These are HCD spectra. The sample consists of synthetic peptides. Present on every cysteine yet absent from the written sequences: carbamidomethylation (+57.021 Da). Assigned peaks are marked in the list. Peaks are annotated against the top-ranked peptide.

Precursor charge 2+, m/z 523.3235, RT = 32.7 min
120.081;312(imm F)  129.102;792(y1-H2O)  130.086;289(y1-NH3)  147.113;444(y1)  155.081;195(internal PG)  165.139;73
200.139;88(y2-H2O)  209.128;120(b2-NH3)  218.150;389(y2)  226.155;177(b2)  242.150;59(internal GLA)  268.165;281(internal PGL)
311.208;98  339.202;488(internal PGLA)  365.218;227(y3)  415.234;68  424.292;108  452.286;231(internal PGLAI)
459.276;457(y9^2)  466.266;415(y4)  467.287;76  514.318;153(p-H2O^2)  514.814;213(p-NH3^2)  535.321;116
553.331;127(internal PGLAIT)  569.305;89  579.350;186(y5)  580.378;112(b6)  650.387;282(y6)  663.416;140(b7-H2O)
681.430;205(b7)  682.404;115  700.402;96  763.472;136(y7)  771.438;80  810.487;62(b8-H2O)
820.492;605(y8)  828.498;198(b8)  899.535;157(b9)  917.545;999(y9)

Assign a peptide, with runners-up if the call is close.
{"KPGLAITFAK": "very high"}

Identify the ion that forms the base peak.
Assignment for m/z 917.545: y9, i.e. the last 9 residues (PGLAITFAK), charge 1+.